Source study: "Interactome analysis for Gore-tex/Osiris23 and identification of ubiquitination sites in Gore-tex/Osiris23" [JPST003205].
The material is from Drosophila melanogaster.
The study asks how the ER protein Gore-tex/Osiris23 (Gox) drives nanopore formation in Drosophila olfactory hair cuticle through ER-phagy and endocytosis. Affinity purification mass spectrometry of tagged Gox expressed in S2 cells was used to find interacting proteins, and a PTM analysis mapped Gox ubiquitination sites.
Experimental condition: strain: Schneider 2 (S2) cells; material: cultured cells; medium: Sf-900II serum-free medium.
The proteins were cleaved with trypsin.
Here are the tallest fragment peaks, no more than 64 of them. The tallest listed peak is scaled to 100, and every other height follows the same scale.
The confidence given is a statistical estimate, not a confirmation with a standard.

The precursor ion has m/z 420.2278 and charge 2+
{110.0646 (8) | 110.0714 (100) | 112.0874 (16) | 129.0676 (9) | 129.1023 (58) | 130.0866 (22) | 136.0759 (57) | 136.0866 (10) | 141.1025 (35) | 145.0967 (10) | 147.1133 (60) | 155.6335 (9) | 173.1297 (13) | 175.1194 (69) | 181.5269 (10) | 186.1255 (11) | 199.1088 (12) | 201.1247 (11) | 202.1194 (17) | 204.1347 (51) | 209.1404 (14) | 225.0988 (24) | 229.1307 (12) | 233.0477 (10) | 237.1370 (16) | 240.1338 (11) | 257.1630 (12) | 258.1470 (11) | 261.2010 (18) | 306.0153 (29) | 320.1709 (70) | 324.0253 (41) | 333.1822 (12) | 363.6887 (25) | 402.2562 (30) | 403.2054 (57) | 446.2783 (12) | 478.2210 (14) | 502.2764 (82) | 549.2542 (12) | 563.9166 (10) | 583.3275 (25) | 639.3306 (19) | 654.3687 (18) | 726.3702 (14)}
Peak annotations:
y1 +R	175.12
y3 +NN	403.21
y4 +V	502.28
y5 +H	639.33
y5++	320.17
y6 +S	726.37
y6++	363.69
b2 +LS	201.12
a2	173.13
immonium H	110.07
immonium R-NH3	112.09
Leading candidate: LSHVNNR
Match confidence: 0.95
Mods: none
Molecular formula: C34H58N14O11
Calculated monoisotopic mass: 838.4409 Da
Precursor mass error: +0.1 ppm
Intensity explained: 40%
Bond coverage: 5 of 6
Protein match: LD30416p (l(2)05287, Q95RG7)
Taxon: Drosophila melanogaster